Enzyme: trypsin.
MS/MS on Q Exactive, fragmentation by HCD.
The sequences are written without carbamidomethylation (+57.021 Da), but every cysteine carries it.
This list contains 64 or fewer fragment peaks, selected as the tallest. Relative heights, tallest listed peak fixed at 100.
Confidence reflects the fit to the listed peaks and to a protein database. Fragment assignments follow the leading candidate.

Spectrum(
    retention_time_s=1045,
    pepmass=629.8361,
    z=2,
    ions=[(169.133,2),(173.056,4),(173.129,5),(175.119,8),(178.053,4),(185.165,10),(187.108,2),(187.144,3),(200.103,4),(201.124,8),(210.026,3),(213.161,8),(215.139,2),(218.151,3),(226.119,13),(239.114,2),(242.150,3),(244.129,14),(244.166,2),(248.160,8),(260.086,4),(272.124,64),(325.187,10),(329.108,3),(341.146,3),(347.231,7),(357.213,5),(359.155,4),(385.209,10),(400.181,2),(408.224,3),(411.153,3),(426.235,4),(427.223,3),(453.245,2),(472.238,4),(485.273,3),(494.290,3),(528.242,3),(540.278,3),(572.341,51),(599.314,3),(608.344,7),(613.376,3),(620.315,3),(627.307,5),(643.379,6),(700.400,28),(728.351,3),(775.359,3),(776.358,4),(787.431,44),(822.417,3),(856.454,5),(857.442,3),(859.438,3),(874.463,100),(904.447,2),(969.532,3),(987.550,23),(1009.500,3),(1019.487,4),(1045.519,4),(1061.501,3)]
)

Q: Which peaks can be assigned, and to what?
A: 874.463 y9; 272.124 b3; 572.341 y5; 787.431 y8; 700.400 y7; 987.550 y10; 244.129 a3; 226.119 int(PQ); 325.187 int(PQV); 185.165 int(VL-CO); 385.209 b4; 248.160 y2; 213.161 int(VL); 201.124 int(LS); 347.231 y3; 643.379 y6; 856.454 y9-H2O; 357.213 a4; 173.129 int(LS-CO); 173.056 b2; 426.235 int(PQVT); 472.238 b5; 485.273 y10-H2O++; 969.532 y10-H2O; 857.442 y9-NH3

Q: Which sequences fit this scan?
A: GDVLSSGAPQVTK 99%

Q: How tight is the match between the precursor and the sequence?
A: The calculated m/z comes out at 629.8355, for an error of +0.9 ppm.

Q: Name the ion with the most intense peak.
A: Ion: y9. m/z: 874.463. Corresponds to the last 9 residues (SSGAPQVTK), charge 1+.

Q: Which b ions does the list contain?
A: b2, b3, b4 and b5.